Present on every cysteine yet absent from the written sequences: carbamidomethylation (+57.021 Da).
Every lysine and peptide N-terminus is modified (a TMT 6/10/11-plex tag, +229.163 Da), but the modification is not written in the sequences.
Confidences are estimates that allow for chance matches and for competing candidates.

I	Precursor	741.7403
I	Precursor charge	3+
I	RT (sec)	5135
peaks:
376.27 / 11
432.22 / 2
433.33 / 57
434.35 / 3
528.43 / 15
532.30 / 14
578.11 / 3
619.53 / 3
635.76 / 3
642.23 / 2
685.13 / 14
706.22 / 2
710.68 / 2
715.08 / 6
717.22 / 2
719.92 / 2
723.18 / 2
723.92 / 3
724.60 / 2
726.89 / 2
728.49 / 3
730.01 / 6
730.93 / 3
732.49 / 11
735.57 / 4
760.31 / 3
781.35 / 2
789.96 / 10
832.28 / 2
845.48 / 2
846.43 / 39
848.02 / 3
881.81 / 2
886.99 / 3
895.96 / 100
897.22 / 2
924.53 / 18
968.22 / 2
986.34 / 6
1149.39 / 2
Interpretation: QGIPDFVYGQEDLVGK, confident, 99%
Modified residues: only the fixed ones
Calculated monoisotopic mass: 2222.1989 Da
Error: +0.1 ppm
Explained intensity: 80%
Protein: GDP-D-glucose phosphorylase 1 (Gdpgp1, Q3TLS3)
Organism: Mus musculus
Residues whose order the peaks leave open: Q1-I3, P4-V7, G9-E11
Peak labels: 376.27 [y1] | 433.33 [y2] | 532.30 [y3] | 760.31 [y5] | 619.53 [y9++] | 528.43 [b3] | 986.34 [b7] | 1149.39 [b8] | 732.49 [b11++] | 789.96 [b12++] | 846.43 [b13++] | 895.96 [b14++] | 886.99 [b14-H2O++] | 924.53 [b15++ or y15-H2O++] | 434.35 [y2 isotope]

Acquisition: Material from Mus musculus was analysed. Digestion was done with trypsin. The spectra were recorded with CID fragmentation. Fragment masses are of low resolution, good to about 0.5 m/z.